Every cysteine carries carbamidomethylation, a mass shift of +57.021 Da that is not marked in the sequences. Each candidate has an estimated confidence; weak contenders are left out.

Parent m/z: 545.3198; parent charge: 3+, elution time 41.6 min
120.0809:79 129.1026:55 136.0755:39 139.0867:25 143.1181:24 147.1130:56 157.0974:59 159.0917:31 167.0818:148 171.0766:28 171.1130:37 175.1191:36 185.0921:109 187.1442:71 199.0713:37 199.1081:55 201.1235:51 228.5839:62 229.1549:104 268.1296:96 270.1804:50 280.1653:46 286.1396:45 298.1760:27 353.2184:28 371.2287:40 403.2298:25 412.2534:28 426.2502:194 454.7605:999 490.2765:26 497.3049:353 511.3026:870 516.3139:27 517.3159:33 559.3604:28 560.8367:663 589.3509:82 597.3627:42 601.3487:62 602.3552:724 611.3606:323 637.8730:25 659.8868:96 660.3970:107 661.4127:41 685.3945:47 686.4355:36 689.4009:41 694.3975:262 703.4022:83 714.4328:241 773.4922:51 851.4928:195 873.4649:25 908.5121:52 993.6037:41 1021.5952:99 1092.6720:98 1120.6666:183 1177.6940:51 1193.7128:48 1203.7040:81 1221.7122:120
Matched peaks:
229.1549: y2 +LP
601.3487: b5
714.4328: b6 +L
851.4928: b7 +H
426.2502: b7^2
908.5121: b8 +G
454.7605: b8^2
1021.5952: b9 +L
511.3026: b9^2
1120.6666: b10 +V
560.8367: b10^2
1221.7122: b11 +T
611.3606: b11^2
659.8868: b12^2 +P
703.4022: b13^2 +S
298.1760: y3-18
1203.7040: b11-18
602.3552: b11-18^2
694.3975: b13-18^2
686.4355: a6
993.6037: a9
1092.6720: a10
1193.7128: a11
143.1181: internal-GL-28
157.0974: internal-PS-28
167.0818: internal-PS-18
171.1130: internal-GL
185.0921: internal-PS
199.1081: internal-TP
201.1235: internal-LS
268.1296: internal-TPS-18
270.1804: internal-GLV
286.1396: internal-TPS
371.2287: internal-GLVT
Top candidate: RLSLMLHGLVTPSLP, 0.99
Chemical formula: C74H128N20O19S; Calculated mass: 1632.9385 Da; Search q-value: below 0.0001; Protein: Enhancer of mRNA-decapping protein 4 (EDC4, Q6P2E9); Precursor neutral mass: 1632.938 Da

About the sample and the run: The sample was sourced from Homo sapiens. The study characterises the protein content of stress granules in a neural human cell model carrying wild-type FUS or the ALS-linked FUS P525L mutant. Stress granules induced by arsenite were immunoprecipitated through GFP-tagged G3BP1, with beads-only controls, in triplicate. The sample: material: stress granule immunoprecipitate; genotype: FUS wild type; treatment: anti-GFP pull-down (GFP-G3BP1); stress: sodium arsenite 0.5 mM. Proteolysis: trypsin. Acquisition details: instrument Orbitrap Exploris 480, fragmentation HCD.